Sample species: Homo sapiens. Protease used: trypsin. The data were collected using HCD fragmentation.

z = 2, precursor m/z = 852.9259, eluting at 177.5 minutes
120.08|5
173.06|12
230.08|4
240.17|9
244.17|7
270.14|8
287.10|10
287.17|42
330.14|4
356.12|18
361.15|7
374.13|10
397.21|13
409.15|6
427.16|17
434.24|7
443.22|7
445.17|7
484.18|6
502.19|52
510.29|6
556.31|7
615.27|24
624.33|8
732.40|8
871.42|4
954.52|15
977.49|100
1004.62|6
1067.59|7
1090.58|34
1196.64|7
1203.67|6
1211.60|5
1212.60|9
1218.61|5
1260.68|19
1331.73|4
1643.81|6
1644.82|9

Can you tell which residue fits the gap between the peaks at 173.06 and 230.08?
The match is glycine (G): gap 57.02, residue mass 57.02.

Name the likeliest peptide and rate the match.
(+43.01)-EGGSAGLIPSQFLEEK (0.99)

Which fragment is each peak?
m/z 977.49: y8
m/z 502.19: b6
m/z 1090.58: y9
m/z 615.27: b7
m/z 1260.68: y11
m/z 356.12: b4-18
m/z 427.16: b5-18
m/z 173.06: b1
m/z 287.10: b3
m/z 374.13: b4
m/z 445.17: b5
m/z 484.18: b6-18
m/z 1203.67: y10
m/z 120.08: imm(F)
m/z 230.08: b2
m/z 1331.73: y12

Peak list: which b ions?
b1, b2, b3, b4, b5, b6 and b7.

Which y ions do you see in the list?
y8, y9, y10, y11 and y12.

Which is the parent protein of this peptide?
Protein PALS2 (PALS2, Q9NZW5), residues 267 to 282.

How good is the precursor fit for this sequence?
Theoretical m/z 852.9256; mass error +0.4 ppm.